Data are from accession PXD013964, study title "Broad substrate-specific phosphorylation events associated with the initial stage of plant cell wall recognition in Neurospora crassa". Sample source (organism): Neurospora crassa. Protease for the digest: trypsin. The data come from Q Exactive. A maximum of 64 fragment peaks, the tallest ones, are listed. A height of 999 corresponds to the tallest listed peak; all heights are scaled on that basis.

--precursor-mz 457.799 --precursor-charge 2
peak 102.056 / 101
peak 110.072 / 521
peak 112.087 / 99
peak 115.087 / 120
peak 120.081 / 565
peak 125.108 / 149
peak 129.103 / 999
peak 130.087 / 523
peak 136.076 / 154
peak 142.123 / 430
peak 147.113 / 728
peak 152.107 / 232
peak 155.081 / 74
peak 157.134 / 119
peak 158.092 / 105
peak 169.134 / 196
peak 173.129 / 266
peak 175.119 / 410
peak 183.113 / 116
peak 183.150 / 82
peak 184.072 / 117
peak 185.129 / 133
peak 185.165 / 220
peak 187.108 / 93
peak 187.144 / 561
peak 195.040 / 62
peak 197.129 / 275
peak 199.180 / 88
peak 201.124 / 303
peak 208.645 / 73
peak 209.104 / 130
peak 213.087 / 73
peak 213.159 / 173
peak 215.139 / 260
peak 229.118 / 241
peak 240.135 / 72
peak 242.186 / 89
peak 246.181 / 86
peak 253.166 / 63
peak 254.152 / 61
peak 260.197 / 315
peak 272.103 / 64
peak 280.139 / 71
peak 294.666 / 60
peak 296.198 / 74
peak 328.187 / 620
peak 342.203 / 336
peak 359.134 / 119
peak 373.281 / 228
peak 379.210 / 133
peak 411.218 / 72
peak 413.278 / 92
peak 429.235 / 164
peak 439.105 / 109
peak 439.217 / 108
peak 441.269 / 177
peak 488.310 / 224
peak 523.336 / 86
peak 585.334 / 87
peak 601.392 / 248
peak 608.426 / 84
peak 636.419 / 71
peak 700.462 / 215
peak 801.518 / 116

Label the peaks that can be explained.
m/z 147.11: y1
m/z 260.20: y2
m/z 373.28: y3
m/z 488.31: y4
m/z 601.39: y5
m/z 700.46: y6
m/z 215.14: b2
m/z 129.10: y1-H2O
m/z 130.09: y1-NH3
m/z 242.19: y2-H2O
m/z 197.13: b2-H2O
m/z 296.20: b3-H2O
m/z 187.14: a2
m/z 328.19: int. VID
m/z 342.20: int. IDL
m/z 429.24: int. TVID
m/z 441.27: int. VIDL

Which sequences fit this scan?
LTVIDLLK [secure, 99%]

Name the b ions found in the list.
b2.